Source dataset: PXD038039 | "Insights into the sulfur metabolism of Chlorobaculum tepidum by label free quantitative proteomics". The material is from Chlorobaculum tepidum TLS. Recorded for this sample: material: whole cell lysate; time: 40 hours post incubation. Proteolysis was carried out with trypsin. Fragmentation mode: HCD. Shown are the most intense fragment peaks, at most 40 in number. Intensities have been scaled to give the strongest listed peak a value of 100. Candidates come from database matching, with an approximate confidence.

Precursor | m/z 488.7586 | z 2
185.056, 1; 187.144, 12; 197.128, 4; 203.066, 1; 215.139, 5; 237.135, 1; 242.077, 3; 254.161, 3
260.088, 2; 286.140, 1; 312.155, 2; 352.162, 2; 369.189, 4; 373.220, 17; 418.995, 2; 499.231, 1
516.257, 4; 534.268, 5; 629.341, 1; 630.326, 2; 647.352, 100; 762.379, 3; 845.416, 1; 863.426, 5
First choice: LTDPRDFL - 0.99
Mods: none
Elemental formula: C44H69N11O14
Matched intensity: 80%
Bonds covered: 4 of 7
Source protein: 3-isopropylmalate dehydratase, large subunit, putative (CT0614, Q8KER8)
Location: 424-431
Taxon: Chlorobaculum tepidum
Observed mass: 975.503 Da
Residues the ladder does not order: P4-F7
Interpreted peaks:
187.14: a2
197.13: b2-18
215.14: b2
254.16: int(PR)
312.16: b3-18
369.19: int(DPR)
516.26: int(PRDF)
629.34: y5-18
630.33: y5-17
647.35: y5
762.38: y6
845.42: b7
863.43: y7